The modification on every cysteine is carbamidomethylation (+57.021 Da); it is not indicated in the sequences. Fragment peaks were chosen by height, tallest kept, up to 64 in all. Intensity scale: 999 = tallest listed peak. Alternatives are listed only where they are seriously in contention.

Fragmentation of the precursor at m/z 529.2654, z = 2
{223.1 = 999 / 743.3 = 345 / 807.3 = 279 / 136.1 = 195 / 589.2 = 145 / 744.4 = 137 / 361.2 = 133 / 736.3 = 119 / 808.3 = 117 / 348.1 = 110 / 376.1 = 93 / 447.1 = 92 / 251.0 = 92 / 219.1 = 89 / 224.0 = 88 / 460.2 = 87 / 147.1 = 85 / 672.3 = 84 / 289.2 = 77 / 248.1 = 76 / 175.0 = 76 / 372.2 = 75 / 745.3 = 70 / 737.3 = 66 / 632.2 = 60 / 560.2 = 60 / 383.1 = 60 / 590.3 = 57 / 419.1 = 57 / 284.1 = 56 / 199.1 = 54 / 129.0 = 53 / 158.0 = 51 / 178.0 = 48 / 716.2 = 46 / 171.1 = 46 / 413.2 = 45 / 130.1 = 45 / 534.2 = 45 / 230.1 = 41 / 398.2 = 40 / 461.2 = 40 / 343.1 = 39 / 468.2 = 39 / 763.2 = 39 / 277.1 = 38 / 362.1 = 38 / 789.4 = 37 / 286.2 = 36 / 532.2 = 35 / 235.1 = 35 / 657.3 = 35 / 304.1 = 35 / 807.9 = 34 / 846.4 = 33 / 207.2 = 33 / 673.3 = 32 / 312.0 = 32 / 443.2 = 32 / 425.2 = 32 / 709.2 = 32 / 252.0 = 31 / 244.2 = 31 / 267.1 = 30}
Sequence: SYAM[Oxidation]EVLTK 99%
Mods: oxidation on M4
Molecular formula: C46H76N10O16S
Calculated mass: 1056.5161 Da
Matched intensity: 47%
Bond coverage: 7 of 8
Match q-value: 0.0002
Source protein: Transcription antitermination protein NusB (nusB, Q118A6)
Location: 116-124
Protein's organism: Trichodesmium erythraeum
Labelled peaks:
- y1-H2O, 129.0
- imm Y, 136.1
- y1, 147.1
- a2, 223.1
- y2, 248.1
- b2, 251.0
- b3-H2O, 304.1
- y3, 361.2
- y3 13C, 362.1
- y4-NH3, 443.2
- y4, 460.2
- y5, 589.2
- y5 13C, 590.3
- y6, 736.3
- y6 13C, 737.3
- y7-H2O, 789.4
- y7, 807.3

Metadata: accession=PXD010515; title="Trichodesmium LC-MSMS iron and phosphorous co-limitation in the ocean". Sample organism: Trichodesmium erythraeum IMS101. Protease for the digest: trypsin. Which instrument? Orbitrap Fusion. MS2 resolution: low (0.5 m/z tolerance).